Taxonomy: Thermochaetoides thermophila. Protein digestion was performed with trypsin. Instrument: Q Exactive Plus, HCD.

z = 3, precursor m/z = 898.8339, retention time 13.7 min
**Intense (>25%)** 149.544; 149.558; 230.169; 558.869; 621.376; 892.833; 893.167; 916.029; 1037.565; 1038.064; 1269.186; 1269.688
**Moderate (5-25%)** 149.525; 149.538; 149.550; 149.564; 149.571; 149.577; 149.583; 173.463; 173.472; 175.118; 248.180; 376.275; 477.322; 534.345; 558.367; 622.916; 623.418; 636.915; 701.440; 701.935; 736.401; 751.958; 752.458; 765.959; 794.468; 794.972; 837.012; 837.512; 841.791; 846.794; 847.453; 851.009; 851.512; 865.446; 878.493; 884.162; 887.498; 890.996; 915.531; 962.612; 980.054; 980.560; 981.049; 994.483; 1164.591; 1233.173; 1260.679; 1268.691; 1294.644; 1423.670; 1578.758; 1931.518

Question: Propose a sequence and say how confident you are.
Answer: (tmt)-K(tmt)K(tmt)GDGVEEGLEEDSGTK(tmt) - high, 99%

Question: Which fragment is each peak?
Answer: y1 = 376.275; y2 = 477.322; y3 = 534.345; y4 = 621.376; y5 = 736.401; y6 = 865.446; y7 = 994.483; y9 = 1164.591; y13 = 1578.758; b4²⁺ = 558.869; b6²⁺ = 636.915; b7²⁺ = 701.440; b8²⁺ = 765.959; b9²⁺ = 794.468; b10²⁺ = 851.009; b11²⁺ = 915.531; b12²⁺ = 980.054; b13²⁺ = 1037.565; p-H2O³⁺ = 892.833; p-NH3³⁺ = 893.167; whole tag = 230.169; b9²⁺ isotope = 794.972; b10²⁺ isotope = 851.512; b11²⁺ isotope = 916.029; b13²⁺ isotope = 1038.064